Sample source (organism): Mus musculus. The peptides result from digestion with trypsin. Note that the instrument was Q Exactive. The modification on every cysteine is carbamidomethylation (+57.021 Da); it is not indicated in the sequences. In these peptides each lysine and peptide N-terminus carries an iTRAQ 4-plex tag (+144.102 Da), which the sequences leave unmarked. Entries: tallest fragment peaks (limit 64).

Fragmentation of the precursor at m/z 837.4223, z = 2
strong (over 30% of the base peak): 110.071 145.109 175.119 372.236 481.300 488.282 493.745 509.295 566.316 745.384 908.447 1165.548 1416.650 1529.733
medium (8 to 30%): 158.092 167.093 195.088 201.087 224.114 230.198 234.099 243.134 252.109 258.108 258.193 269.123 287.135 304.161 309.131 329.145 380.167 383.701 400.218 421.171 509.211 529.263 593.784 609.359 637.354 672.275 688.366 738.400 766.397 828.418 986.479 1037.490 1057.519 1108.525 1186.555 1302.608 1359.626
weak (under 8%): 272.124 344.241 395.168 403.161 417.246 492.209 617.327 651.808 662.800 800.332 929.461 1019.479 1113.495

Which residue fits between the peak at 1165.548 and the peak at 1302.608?
For a gap of 137.060, the match is histidine (H), with residue mass 137.059.

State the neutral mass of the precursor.
1672.830 Da. Working: subtract the proton mass 1.00728 from the m/z, then multiply by 2.

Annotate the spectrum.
[(110.071, "H immonium"), (145.109, "whole tag"), (158.092, "y1-NH3"), (167.093, "int GH-CO"), (175.119, "y1"), (195.088, "int GH"), (201.087, "int AE"), (230.198, "a1"), (243.134, "int LE"), (252.109, "int GGH"), (258.108, "int GAE"), (258.193, "b1"), (272.124, "int AEA"), (287.135, "y2-NH3"), (304.161, "y2"), (309.131, "int GGHG"), (329.145, "int GAEA"), (344.241, "a3"), (372.236, "b3"), (383.701, "b7^2+"), (395.168, "int HGAE"), (400.218, "y3-NH3"), (417.246, "y3"), (421.171, "int GAEY"), (481.300, "a4"), (488.282, "y4"), (493.745, "b9^2+"), (509.295, "b4"), (529.263, "b10^2+"), (566.316, "b5"), (593.784, "b11^2+"), (609.359, "a6"), (617.327, "y5"), (637.354, "b6"), (651.808, "y12^2+"), (688.366, "y6"), (738.400, "a7"), (745.384, "y7"), (766.397, "b7"), (828.418, "precursor-H2O^2+"), (908.447, "y8"), (929.461, "b8"), (986.479, "b9"), (1019.479, "y9-H2O"), (1037.490, "y9"), (1057.519, "b10"), (1108.525, "y10"), (1165.548, "y11"), (1186.555, "b11"), (1302.608, "y12"), (1359.626, "y13"), (1416.650, "y14")]

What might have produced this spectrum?
IGGHGAEYGAEALER
Confidence: 99%

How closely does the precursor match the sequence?
The calculated value is m/z 837.4218, and the resulting error is +0.6 ppm.

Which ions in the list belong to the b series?
b1, b3, b4, b5, b6, b7, b8, b9, b10 and b11.

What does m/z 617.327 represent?
The annotation at m/z 617.327 is y5, which stands for the last 5 residues (EALER), charge 1+.

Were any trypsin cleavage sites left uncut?
No missed sites.